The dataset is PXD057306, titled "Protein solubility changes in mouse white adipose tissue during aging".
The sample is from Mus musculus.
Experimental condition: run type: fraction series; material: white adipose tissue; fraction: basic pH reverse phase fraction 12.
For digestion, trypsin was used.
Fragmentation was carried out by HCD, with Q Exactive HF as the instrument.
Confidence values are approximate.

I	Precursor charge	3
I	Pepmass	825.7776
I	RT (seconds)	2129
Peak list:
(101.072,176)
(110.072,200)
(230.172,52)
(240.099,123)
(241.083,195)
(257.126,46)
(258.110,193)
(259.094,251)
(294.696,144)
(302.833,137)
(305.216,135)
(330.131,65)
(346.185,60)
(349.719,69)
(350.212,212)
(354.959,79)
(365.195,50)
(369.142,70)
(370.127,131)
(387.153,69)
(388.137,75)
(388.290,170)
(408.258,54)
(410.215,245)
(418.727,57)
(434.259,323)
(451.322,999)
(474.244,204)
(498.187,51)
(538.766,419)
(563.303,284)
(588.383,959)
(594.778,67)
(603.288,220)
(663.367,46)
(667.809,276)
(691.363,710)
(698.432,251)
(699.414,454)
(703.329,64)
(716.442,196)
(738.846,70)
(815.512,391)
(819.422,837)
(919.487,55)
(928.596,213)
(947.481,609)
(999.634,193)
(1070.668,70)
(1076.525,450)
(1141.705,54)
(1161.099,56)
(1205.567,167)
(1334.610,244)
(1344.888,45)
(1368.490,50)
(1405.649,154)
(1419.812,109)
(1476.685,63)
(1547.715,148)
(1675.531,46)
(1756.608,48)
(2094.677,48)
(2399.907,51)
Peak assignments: 451.322: y1 +K(tmtpro), 588.383: y2 +H, 294.696: y2^2, 716.442: y3 +Q, 815.512: y4 +V, 408.258: y4^2, 928.596: y5 +L, 999.634: y6 +A, 1070.668: y7 +A, 1141.705: y8 +A, 434.259: b1 +(tmtpro)-E, 563.303: b2 +E, 691.363: b3 +Q, 819.422: b4 +Q, 947.481: b5 +Q, 1076.525: b6 +E, 1205.567: b7 +E, 1334.610: b8 +E, 1405.649: b9 +A, 1476.685: b10 +A, 1547.715: b11 +A, 698.432: y3-H2O, 699.414: y3-NH3, 350.212: y3-NH3^2, 663.367: a3, 919.487: a5, 240.099: int(EQ-H2O), 241.083: int(EE-H2O), 257.126: int(QQ), 258.110: int(EQ), 259.094: int(EE), 330.131: int(EEA), 365.195: int(VQH), 369.142: int(QEE-H2O), 370.127: int(EEE-H2O), 387.153: int(QEE), 388.137: int(EEE), 101.072: immonium Q, 110.072: immonium H, 305.216: intact tag
Candidates: {"(tmtpro)-EEQQQEEEAAALVQHK(tmtpro)": "confident, 99%"}
Elemental formula: C93[13C]14H173N25[15N]4O37
Share of listed intensity explained: 79%
Neutral mass: 2474.311 Da
Residues the ladder does not order: none